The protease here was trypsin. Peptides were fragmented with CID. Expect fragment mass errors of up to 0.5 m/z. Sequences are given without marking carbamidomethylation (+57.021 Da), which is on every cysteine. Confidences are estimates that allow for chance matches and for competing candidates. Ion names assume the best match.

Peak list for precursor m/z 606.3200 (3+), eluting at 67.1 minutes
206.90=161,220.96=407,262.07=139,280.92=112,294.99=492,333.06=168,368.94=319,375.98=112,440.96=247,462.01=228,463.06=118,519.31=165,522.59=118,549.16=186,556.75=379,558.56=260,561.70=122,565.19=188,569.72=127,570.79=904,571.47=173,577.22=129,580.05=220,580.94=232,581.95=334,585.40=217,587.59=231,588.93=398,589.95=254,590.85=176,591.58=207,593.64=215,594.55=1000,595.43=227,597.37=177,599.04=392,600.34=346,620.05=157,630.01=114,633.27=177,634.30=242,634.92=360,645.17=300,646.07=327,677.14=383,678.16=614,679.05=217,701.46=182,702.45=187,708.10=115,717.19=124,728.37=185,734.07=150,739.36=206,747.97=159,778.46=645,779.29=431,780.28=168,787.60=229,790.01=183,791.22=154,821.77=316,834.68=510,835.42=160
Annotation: y2 +SR at 262.07, y3 +A at 333.06, y5 +SE at 549.16, y7 +GA at 677.14, b9++ at 440.96, b11++ +FL at 570.79, b13++ +GA at 634.92, b16++ +SEA at 778.46, b17++ +S at 821.77, prec-H2O+++ at 600.34
Best hit: VPVSPTLGEFLGASEASR
Probability: 90%
Modifications: none
Elemental formula: C80H129N21O27
Monoisotopic mass: 1815.9367 Da
Precursor mass error: +0.8 ppm
Explained intensity: 22%
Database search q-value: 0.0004
Neutral mass: 1815.938 Da
Residues the ladder does not order: V1-E9, F10-L11, G12-A13, S14-E15